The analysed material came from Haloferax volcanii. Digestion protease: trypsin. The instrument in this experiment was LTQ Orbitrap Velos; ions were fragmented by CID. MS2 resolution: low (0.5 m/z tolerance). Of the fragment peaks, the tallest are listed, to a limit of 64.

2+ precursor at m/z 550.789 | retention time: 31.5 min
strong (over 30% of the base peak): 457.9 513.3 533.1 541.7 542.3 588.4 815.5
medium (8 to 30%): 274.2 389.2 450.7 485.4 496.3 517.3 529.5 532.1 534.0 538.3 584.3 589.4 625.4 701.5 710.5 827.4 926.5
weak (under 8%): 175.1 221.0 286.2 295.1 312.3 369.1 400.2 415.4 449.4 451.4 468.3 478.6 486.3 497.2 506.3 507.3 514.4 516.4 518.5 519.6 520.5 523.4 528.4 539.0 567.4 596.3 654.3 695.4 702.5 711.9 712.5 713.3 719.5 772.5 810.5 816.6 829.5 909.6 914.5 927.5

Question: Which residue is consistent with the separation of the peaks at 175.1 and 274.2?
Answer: That is a gap of 99.1, so it matches valine (V) (residue mass 99.1).

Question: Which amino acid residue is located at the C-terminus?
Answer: R, that is, arginine.

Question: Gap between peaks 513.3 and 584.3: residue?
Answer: The gap equals 71.0 and corresponds to alanine (A), which has a residue mass of 71.0.

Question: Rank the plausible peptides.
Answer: GEVNIAQDVR
Reliability: near certain, 99%
Other candidates: none in contention

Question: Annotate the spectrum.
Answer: y1 175.1, y2 274.2, b3 286.2, y3 389.2, b4 400.2, y8²⁺ 457.9, b5-NH3 496.3, b5-NH3+i 497.2, b5 513.3, b5+i 514.4, y4 517.3, y4+i 518.5, precursor-H2O²⁺ 541.7, b6-NH3 567.4, b6 584.3, y5 588.4, y5+i 589.4, b7-NH3 695.4, y6 701.5, y6+i 702.5, b7 712.5, b8-NH3 810.5, y7 815.5, y7+i 816.6, b8 827.4, b9-NH3 909.6, y8 914.5, b9 926.5, b9+i 927.5

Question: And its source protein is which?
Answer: Large ribosomal subunit protein uL30 (rpl30, A0A8T5CUY6), residues 9 to 18.

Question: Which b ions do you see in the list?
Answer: b3, b4, b5, b6, b7, b8 and b9.